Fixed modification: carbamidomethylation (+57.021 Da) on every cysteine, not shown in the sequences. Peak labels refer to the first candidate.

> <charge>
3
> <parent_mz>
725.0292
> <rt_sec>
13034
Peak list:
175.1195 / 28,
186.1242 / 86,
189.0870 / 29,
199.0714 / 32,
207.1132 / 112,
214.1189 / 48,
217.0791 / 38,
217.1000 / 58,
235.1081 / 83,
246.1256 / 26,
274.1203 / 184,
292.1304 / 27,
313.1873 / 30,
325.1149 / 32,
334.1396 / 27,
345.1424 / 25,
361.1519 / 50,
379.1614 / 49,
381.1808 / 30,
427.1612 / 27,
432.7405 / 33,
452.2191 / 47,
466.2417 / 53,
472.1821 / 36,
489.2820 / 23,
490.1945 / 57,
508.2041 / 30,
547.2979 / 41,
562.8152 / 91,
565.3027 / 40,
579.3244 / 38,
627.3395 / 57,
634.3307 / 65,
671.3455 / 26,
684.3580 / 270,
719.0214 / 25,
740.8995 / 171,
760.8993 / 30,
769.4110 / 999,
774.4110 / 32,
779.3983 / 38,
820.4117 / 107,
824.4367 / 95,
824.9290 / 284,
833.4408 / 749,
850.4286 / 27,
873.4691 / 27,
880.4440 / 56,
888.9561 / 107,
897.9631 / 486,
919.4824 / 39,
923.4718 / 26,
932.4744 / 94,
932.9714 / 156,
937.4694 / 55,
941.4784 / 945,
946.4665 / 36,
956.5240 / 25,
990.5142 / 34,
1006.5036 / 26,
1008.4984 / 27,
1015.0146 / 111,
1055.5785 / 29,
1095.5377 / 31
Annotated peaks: y1 +R = 175.12, y4 +SFG = 466.24, y5 +L = 579.32, y7^2 +RE = 432.74, y8^2 +L = 489.28, y9^2 +F = 562.82, y10^2 +E = 627.34, y11^2 +N = 684.36, y12^2 +I = 740.90, y13^2 +G = 769.41, y14^2 +Q = 833.44, y15^2 +E = 897.96, y16^2 +S = 941.48, y17^2 +F = 1015.01, b3 +GSF = 292.13, b4 +S = 379.16, b5 +E = 508.20, y13-17^2 = 760.90, y14-18^2 = 824.44, y14-17^2 = 824.93, y15-18^2 = 888.96, y16-18^2 = 932.47, y16-17^2 = 932.97, y17-17^2 = 1006.50, b3-18 = 274.12, b4-18 = 361.15, b5-18 = 490.19, parent-18^3 = 719.02, int(SF-28) = 207.11, int(SF) = 235.11, int(SEQ) = 345.14
Ranking:
1) GSFSEQGINEFLRELSFGR (confidence 99%)
Modifications: none | Residues the ladder does not order: G1-S2, R13-E14, S16-G18
Probable second peptide in the scan: NVVSQFVSSMSASADVLAM[Oxidation]SK (3+, m/z 725.36): b2 = 214.12, b3 = 313.19, y3 = 381.18, y4 = 452.22, y5 = 565.30, b7 = 774.41, y7 = 779.40, y9 = 937.47, y10 = 1008.50, y11 = 1095.54

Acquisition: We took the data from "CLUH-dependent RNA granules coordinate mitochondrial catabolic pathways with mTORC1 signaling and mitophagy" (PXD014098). Organism: Mus musculus. Recorded for this sample: material: primary hepatocytes; genotype: liver-specific Cluh knockout. Proteins were subjected to digestion with trypsin. Acquisition: HCD on Q Exactive.